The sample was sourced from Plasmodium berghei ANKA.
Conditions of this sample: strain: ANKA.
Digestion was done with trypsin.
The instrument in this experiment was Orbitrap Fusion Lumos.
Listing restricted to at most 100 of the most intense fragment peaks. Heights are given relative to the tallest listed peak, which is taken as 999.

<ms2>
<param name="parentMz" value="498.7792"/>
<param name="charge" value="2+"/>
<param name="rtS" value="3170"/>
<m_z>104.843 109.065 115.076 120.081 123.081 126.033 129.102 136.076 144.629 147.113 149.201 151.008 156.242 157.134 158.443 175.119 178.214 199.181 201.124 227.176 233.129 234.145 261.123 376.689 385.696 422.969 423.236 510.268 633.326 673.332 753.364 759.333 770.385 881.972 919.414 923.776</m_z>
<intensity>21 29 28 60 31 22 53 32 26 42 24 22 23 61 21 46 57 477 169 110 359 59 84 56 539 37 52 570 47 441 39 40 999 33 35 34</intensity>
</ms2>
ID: ILPYSTFR
Match probability: 99%
Molecular formula: C48H73N11O12
Calculated mass: 995.5440 Da
Precursor mass error: -0.2 ppm
Matched intensity: 81%
Backbone bonds with an ion: 5 of 7
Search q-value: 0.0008
Source protein: DNA-directed RNA polymerase subunit (PBANKA_0807000, A0A509AIP5)
Protein positions: 498-505
Organism: Plasmodium berghei
Neutral mass: 995.544 Da
Order not fixed by the main ion series: T6-F7
Assignments:
770.385 → y6
510.268 → y4
385.696 → y6^2
199.181 → a2
673.332 → y5
233.129 → internal-PY-CO
227.176 → b2
261.123 → internal-PY
120.081 → immonium F
376.689 → y6-H2O^2
423.236 → y3
175.119 → y1
753.364 → y6-NH3
136.076 → immonium Y